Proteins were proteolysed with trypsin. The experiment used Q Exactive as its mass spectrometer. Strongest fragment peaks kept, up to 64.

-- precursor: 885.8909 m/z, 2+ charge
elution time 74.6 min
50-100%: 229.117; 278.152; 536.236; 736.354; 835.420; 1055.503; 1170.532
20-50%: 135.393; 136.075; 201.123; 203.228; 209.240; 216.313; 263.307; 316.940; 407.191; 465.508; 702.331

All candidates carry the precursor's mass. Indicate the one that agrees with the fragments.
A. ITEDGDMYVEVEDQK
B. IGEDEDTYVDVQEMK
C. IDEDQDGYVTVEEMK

Selected: C, IDEDQDGYVTVEEMK. Matches (b and y ions) = 0 for A, 2 for B and 8 for C.

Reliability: very strong
Peak labels:
ion	m/z
y6+	736.354
y7+	835.420
y10+	1170.532
y9+	1055.503
b2+	229.117
y2+	278.152
y4+	536.236
y3+	407.191
imm. Y	136.075
a2+	201.123